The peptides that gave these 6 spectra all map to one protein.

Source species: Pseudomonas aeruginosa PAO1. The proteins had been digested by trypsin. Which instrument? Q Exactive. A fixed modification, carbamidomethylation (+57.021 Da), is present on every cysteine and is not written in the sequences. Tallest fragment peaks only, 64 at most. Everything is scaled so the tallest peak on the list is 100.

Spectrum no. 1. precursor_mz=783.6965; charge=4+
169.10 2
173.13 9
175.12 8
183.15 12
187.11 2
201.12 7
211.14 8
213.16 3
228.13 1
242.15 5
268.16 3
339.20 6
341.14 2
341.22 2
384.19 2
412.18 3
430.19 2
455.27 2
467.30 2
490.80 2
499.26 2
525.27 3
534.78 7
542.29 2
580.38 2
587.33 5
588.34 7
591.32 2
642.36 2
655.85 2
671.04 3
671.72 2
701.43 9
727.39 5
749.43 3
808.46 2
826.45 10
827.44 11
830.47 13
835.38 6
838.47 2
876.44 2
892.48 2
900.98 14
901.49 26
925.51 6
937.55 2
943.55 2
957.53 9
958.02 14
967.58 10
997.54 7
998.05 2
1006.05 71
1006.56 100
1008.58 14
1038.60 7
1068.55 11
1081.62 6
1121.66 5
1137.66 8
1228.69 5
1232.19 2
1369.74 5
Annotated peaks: y1+ = 175.12; y5+ = 588.34; y6+ = 701.43; y7+ = 830.47; y8+ = 943.55; y13+ = 1369.74; y15++ = 827.44; y16++ = 900.98; y17++ = 957.53; y18++ = 1006.05; y18+++ = 671.04; b2+ = 201.12; b5+ = 542.29; b8+ = 838.47; b9+ = 937.55; b10+ = 1008.58; b11+ = 1121.66; y16-NH3++ = 892.48; y18-NH3++ = 997.54; b5-NH3+ = 525.27; b7-H2O+ = 749.43; a2+ = 173.13; int(PA) = 169.10; int(IP-CO) = 183.15; int(IP) = 211.14; int(LV) = 213.16; int(LN) = 228.13; int(AVA) = 242.15; int(PAV) = 268.16; int(PAVA) = 339.20; int(LLN) = 341.22; y16++ 13C = 901.49; y17++ 13C = 958.02; y18++ 13C = 1006.56
Top hit: SLLNNKPAVAIPIFQRPGSNAIEISNLVR, 99%

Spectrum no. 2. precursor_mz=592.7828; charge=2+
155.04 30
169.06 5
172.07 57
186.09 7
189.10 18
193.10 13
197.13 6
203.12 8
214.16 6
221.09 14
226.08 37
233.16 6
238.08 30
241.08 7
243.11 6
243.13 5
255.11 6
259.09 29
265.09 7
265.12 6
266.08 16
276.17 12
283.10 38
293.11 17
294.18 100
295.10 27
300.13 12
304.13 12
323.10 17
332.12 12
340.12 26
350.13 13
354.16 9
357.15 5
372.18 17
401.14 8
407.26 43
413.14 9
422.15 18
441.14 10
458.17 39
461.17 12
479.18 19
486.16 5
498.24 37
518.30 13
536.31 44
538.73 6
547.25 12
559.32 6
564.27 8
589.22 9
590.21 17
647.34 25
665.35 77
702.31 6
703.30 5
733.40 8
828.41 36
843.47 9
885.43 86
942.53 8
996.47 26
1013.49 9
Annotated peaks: y2+ = 294.18; y3+ = 407.26; y4+ = 536.31; y5+ = 665.35; y6+ = 828.41; y7+ = 885.43; y8+ = 1013.49; y9++ = 564.27; b2+ = 172.07; b3+ = 300.13; b4+ = 357.15; y2-H2O+ = 276.17; y4-H2O+ = 518.30; y5-H2O+ = 647.34; y8-NH3+ = 996.47; y8-H2O++ = 498.24; b2-NH3+ = 155.04; b3-NH3+ = 283.10; b4-NH3+ = 340.12; int(QG) = 186.09; int(GY-CO) = 193.10; int(GY) = 221.09; int(EE-H2O) = 241.08; int(NQ) = 243.11; int(EL) = 243.13; int(EE) = 259.09; int(YE-CO) = 265.12; int(YE) = 293.11; int(GYE-H2O) = 332.12; int(GYE) = 350.13; int(EEL-H2O) = 354.16; int(EEL) = 372.18; int(YEE) = 422.15; int(GYEE) = 479.18
Top hit: GNQGYEELFK, 99%

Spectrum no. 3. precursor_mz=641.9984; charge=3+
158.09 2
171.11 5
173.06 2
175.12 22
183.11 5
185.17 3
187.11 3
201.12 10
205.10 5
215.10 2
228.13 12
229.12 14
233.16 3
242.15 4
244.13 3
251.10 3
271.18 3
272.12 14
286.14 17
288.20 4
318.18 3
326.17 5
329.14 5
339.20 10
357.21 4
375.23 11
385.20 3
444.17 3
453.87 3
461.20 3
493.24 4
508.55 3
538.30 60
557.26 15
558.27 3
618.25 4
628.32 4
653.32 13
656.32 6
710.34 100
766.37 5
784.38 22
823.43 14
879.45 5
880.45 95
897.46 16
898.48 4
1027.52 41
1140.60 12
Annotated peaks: y1+ = 175.12; y2+ = 288.20; y3+ = 375.23; y4+ = 538.30; y5+ = 653.32; y6+ = 710.34; y7+ = 823.43; y8+ = 880.45; y9+ = 1027.52; y10+ = 1140.60; b2+ = 229.12; b3+ = 286.14; b4+ = 385.20; b6+ = 557.26; b7+ = 656.32; b8+ = 784.38; b9+ = 897.46; y1-NH3+ = 158.09; y2-NH3+ = 271.18; b8-H2O+ = 766.37; b9-H2O+ = 879.45; a2+ = 201.12; a4+ = 357.21; int(GL) = 171.11; int(DG) = 173.06; int(DV-CO) = 187.11; int(FG) = 205.10; int(DV) = 215.10; int(VQ) = 228.13; int(QL) = 242.15; int(YS) = 251.10; int(DGV) = 272.12; int(LFG) = 318.18; int(DGVG) = 329.14
Top hit: LDGVGDVQLFGLGDYSLR, 99%

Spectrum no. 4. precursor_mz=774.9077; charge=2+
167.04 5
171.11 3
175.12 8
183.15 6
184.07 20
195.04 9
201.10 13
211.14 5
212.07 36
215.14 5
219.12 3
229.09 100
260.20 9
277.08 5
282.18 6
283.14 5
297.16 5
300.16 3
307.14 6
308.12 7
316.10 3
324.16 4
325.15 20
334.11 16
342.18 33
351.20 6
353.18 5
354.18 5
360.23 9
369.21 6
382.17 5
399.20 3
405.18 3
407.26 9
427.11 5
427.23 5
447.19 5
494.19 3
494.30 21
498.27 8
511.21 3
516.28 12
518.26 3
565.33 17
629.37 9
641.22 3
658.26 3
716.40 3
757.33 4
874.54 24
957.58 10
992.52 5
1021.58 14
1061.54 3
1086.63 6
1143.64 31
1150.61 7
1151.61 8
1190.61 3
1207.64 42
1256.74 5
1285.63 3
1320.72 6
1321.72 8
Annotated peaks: y2+ = 260.20; y3+ = 407.26; y4+ = 494.30; y5+ = 565.33; y8+ = 874.54; y9+ = 1021.58; y10+ = 1150.61; y11+ = 1207.64; y12+ = 1320.72; b2+ = 229.09; b3+ = 342.18; b4+ = 399.20; y11-CH4SO+ = 1143.64; y11-NH3+ = 1190.61; b2-NH3+ = 212.07; b3-H2O+ = 324.16; b3-NH3+ = 325.15; b4-NH3+ = 382.17; b5-NH3+ = 511.21; a2+ = 201.10; int(LG) = 171.11; int(PL-CO) = 183.15; int(PL) = 211.14; int(EM[+15.9949]) = 277.08; int(PLA) = 282.18; int(LGE) = 300.16; int(GEM[+15.9949]-H2O) = 316.10; int(GEM[+15.9949]) = 334.11; int(PLAS) = 369.21; int(LGEM[+15.9949]) = 447.19; int(PLASF) = 516.28; int(PLASFI) = 629.37; y10+ 13C = 1151.61; y12+ 13C = 1321.72
Top hit: NNLGEM[+15.9949]VPLASFIK, 99%

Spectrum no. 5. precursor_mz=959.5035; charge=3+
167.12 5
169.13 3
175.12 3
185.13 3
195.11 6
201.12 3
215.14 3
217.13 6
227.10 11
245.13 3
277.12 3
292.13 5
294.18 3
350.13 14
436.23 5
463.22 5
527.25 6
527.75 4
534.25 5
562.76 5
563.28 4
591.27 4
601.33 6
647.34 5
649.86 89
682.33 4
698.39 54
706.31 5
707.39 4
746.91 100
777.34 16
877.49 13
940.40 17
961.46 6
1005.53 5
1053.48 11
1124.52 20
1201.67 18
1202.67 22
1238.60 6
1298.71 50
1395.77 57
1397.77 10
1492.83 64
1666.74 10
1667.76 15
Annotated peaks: y1+ = 175.12; y4+ = 436.23; y7+ = 707.39; y9+ = 877.49; y10+ = 1005.53; y12+ = 1201.67; y12++ = 601.33; y13+ = 1298.71; y13++ = 649.86; y14+ = 1395.77; y14++ = 698.39; y15+ = 1492.83; y15++ = 746.91; b3+ = 350.13; b4+ = 463.22; b5+ = 591.27; b6+ = 706.31; b7+ = 777.34; b8+ = 940.40; b9+ = 1053.48; b10+ = 1124.52; a5+ = 563.28; int(PP-CO) = 167.12; int(IA) = 185.13; int(PP) = 195.11; int(TI) = 215.14; int(FP-CO) = 217.13; int(FP) = 245.13; int(PPV) = 294.18; y12+ 13C = 1202.67
Top hit: YADIQDAYIAIFPPPPVQGLGTIGGFR, 99%

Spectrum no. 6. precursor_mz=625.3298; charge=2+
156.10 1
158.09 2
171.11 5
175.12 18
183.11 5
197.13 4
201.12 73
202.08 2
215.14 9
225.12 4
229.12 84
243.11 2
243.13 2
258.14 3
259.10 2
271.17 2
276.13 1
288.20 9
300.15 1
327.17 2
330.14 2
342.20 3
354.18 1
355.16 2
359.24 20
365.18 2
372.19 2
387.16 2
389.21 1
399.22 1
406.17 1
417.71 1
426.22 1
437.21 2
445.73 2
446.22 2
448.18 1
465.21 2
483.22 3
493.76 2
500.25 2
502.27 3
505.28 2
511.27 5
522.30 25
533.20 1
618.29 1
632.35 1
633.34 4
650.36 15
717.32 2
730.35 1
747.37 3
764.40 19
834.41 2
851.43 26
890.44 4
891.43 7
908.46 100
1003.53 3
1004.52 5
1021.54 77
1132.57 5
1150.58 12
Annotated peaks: y1+ = 175.12; y2+ = 288.20; y3+ = 359.24; y4+ = 522.30; y5+ = 650.36; y6+ = 764.40; y7+ = 851.43; y7++ = 426.22; y8+ = 908.46; y9+ = 1021.54; y9++ = 511.27; y10+ = 1150.58; b2+ = 229.12; b3+ = 342.20; b4+ = 399.22; y1-NH3+ = 158.09; y2-NH3+ = 271.17; y4-NH3+ = 505.28; y5-NH3+ = 633.34; y6-NH3+ = 747.37; y7-NH3+ = 834.41; y8-H2O+ = 890.44; y8-H2O++ = 445.73; y9-H2O+ = 1003.53; y9-NH3+ = 1004.52; y9-H2O++ = 502.27; y10-H2O+ = 1132.57; a2+ = 201.12; int(LG) = 171.11; int(SN) = 202.08; int(EL-CO) = 215.14; int(EL-H2O) = 225.12; int(NQ) = 243.11; int(EL) = 243.13; int(LGS) = 258.14; int(GSN) = 259.10; int(ELG) = 300.15; int(SNQ) = 330.14; int(LGSN) = 372.19; int(GSNQ) = 387.16; int(NQY) = 406.17
Top hit: VELGSNQYALR, 99%

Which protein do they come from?
Efflux pump membrane transporter (mexF, Q9I0Y8).

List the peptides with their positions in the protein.
LDGVGDVQLFGLGDYSLR (171-188), VELGSNQYALR (271-281), SLLNNKPAVAIPIFQRPGSNAIEISNLVR (282-310), YADIQDAYIAIFPPPPVQGLGTIGGFR (664-690), GNQGYEELFK (697-706), NNLGEMVPLASFIK (803-816).

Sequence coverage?
Out of 1062 residues, 109; that is 10%.